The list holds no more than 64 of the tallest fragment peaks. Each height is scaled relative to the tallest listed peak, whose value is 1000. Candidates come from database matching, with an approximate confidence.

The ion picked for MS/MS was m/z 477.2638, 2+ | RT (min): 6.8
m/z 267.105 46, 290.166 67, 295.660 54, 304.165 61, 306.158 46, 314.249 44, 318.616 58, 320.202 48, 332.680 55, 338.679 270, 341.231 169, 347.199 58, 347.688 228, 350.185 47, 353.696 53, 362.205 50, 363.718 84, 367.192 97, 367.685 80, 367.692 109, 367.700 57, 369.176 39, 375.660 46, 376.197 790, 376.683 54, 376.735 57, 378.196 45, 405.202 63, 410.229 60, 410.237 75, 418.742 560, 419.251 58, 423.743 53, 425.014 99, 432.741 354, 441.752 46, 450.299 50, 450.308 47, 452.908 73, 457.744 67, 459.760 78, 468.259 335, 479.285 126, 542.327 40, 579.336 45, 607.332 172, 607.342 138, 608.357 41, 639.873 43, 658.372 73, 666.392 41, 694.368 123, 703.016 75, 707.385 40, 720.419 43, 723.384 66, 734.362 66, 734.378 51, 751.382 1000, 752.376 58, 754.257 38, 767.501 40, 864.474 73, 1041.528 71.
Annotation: y4 347.199; b3 +RLA 341.231; b5 +HE 607.332; b5²⁺ 304.165; b6 +S 694.368; b6²⁺ 347.688; b7 +G 751.382; b7²⁺ 376.197; b8 +L 864.474; b8²⁺ 432.741; b5-NH3²⁺ 295.660; b6-H2O²⁺ 338.679; b7-NH3 734.362; b7-H2O²⁺ 367.192; b7-NH3²⁺ 367.685; a5 579.336; precursor-H2O²⁺ 468.259
Ranked matches:
  RLAHESGLA [98%]
Mods: none; Theoretical neutral mass: 952.5090 Da; Error: +4.2 ppm; Matched intensity: 55%; Bonds covered: 5 of 8; Protein's organism: Mus musculus; Neutral mass: 952.513 Da

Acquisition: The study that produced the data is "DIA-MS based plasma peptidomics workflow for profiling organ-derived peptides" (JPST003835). The biological material was derived from Mus musculus. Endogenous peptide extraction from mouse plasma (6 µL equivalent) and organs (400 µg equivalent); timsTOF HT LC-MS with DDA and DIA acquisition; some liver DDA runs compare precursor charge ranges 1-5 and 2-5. The spectra come from peptides that were not subjected to protease digestion. Spectra were acquired on timsTOF HT.